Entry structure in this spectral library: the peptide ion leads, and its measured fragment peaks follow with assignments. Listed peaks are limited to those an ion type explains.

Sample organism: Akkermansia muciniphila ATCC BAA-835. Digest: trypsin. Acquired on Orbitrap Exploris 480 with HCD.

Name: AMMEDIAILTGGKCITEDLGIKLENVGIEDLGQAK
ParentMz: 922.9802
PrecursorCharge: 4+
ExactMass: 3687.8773
mz: [104.0530, 129.1023, 175.0901, 203.0850, 261.0899, 334.1262, 376.1176, 403.2311, 429.2001, 516.3152, 631.3515, 757.4137, 760.3840, 899.0145, 901.1506, 930.4917, 938.8350, 976.5396, 1000.2097, 1071.5607, 1076.2489, 1076.5780, 1119.2642, 1119.5924, 1143.6012, 1162.9387, 1272.6494, 1300.6969, 1351.2104, 1385.7271, 1407.7500]
intensity: [28, 33, 100, 62, 13, 12, 28, 17, 13, 25, 12, 14, 24, 19, 12, 49, 17, 15, 31, 15, 23, 51, 26, 69, 15, 45, 19, 17, 20, 14, 16]
assignment: ["immonium M", "y1-H2O", "a2", "b2", "internal-ME", "b3", "internal-MED", "y4", "internal-EDIA", "y5", "y6", "y14++", "y7", "y17++", "y26+++", "y9", "y27+++", "y28+++", "y29+++", "y20++", "y31+++", "y31+++ iso1", "y32+++", "y21-NH3++", "y11", "y33+++", "y12", "y25++", "y26++", "y13", "y27++"]
Conf.: confident

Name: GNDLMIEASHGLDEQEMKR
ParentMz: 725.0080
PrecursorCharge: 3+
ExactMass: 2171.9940
mz: [110.0714, 172.0718, 175.1191, 270.0719, 287.0986, 372.1894, 383.1558, 400.1837, 621.7989, 665.3141, 700.8339, 756.3491, 765.3553, 820.3995, 821.8968, 887.4182, 935.4294, 943.9595, 1001.4742, 1105.5309, 1242.5856]
intensity: [16, 23, 20, 10, 63, 12, 12, 11, 22, 17, 27, 21, 55, 15, 91, 100, 13, 22, 24, 38, 10]
assignment: ["immonium H", "b2", "y1", "b3-NH3", "b3", "a4", "b4-NH3", "b4", "y10++", "y11++", "y12++", "y13-H2O++", "y13++", "y6", "y14++", "y15++", "y7", "y16++", "y17++", "y9", "y10"]
Conf.: confident